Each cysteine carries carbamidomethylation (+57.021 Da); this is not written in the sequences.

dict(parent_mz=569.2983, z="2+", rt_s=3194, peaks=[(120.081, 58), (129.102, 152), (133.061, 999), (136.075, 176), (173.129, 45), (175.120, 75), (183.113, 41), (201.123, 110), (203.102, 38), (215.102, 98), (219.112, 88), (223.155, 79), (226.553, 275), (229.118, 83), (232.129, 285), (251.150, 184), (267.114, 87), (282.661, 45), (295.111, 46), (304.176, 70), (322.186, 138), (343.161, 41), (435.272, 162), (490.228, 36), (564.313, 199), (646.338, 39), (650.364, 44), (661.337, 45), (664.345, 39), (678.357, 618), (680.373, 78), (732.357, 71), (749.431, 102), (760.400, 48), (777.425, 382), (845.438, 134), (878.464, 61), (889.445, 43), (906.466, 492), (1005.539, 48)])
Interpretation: HLALENVEVN (0.99)
PTMs: none
Precursor mass error: -0.5 ppm
Intensity explained: 73%
Bond coverage: 8 of 9
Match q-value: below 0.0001
Peptide ends: one end was not made by the enzyme
Residues whose order the peaks leave open: H1-L2
Ions assigned: y1 (133.061); y2 (232.129); b2 (251.150); b3 (322.186); b4 (435.272); b5 (564.313); b5^2 (282.661); b6 (678.357); b7 (777.425); b8 (906.466); b9 (1005.539); y2-NH3 (215.102); y3-H2O (343.161); b3-H2O (304.176); b7-NH3 (760.400); b8-NH3 (889.445); a2 (223.155); a6 (650.364); a7 (749.431); internal VE-CO (201.123); internal VE (229.118)

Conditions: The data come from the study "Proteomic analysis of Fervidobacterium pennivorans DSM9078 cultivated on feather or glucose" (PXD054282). The sample is from Fervidobacterium pennivorans DSM 9078. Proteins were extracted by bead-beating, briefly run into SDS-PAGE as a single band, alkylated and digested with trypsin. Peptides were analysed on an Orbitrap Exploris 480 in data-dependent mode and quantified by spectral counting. The sample: strain: DSM 9078; genome: CP003260. Proteolysis: trypsin. Instrument used: Orbitrap Exploris 480.